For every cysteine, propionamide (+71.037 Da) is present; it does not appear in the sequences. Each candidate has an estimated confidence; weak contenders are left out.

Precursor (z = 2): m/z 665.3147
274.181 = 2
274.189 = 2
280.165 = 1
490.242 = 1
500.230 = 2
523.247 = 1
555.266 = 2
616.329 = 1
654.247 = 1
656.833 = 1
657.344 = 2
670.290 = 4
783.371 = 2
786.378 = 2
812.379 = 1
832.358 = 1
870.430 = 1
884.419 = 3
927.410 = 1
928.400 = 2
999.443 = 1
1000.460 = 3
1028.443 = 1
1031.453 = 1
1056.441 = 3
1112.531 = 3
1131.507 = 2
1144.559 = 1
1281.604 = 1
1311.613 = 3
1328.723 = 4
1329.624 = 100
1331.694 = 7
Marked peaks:
y2 +VR 274.189
b6 812.379
b7 +D 927.410
b8 +E 1056.441
y5-NH3 657.344
y6-NH3 786.378
a8 1028.443
p 1329.624
Putative IDs:
1. [-17.0265]-QQCIERDEVR, very likely
PTMs: cyclisation to pyroglutamate on the N-terminus
Molecular formula: C53H88N18O20S
Precursor error: +0.4 ppm
Matched intensity: 69%
Bond coverage: 3 of 9
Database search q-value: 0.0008
Protein match: Serine/threonine-protein kinase 32C (STK32C, Q86UX6)
Organism: Homo sapiens
Measured neutral mass: 1328.615 Da
Residues the ladder does not order: Q1-R6, V9-R10

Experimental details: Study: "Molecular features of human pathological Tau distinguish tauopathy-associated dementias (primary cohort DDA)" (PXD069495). Organism of origin: Homo sapiens. Conditions of this sample: material: cerebral cortex; clinical group: chronic traumatic encephalopathy; extract: sarkosyl-insoluble fraction. Protease used: trypsin. Measured on timsTOF Pro.